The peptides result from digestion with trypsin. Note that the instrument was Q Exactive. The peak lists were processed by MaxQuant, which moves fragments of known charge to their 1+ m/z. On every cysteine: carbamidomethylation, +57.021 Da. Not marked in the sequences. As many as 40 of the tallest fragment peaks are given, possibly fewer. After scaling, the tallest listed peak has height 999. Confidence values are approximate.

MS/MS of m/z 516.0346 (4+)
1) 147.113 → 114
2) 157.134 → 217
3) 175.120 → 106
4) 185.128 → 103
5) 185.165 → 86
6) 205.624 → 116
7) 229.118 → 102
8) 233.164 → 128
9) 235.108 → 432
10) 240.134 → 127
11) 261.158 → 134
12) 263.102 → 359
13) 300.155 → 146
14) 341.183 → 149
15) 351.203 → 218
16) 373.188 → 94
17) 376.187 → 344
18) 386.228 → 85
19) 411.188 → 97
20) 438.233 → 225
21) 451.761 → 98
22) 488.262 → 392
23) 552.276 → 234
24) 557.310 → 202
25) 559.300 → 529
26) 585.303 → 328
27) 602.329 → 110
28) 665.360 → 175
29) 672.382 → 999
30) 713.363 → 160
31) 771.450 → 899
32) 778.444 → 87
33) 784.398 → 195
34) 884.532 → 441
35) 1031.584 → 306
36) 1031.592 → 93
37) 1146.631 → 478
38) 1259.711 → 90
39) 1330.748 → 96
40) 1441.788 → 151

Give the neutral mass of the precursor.
2060.109 Da; that is (m/z − 1.00728) times 4.

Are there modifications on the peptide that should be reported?
No, nothing to report.

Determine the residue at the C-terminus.
Lysine [K].

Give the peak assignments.
y1 147.11; y3 351.20; y4 488.26; y5 559.30; y6 672.38; y7 771.45; y7²⁺ 386.23; y8 884.53; y9 1031.59; y10 1146.63; y11 1259.71; y12 1330.75; y13-NH3 1441.79; b2-H2O 240.13; b3-H2O 341.18; b4-H2O 438.23; b5-H2O 585.30; b6-H2O 713.36; b7-H2O 784.40; int(AI-CO) 157.13; int(AI) 185.13; int(ID) 229.12; int(FL-CO) 233.16; int(DF-CO) 235.11; int(FL) 261.16; int(DF) 263.10; int(AID) 300.16; int(PFQ) 373.19; int(IDF) 376.19; int(PFQAI) 557.31

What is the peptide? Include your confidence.
EKTPFQAIDFLVLAHGFK
Estimated confidence: high

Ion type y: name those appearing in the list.
y1, y3, y4, y5, y6, y7, y8, y9, y10, y11 and y12.

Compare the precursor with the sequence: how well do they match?
Compared with the calculated m/z (516.0347), the error amounts to -0.1 ppm.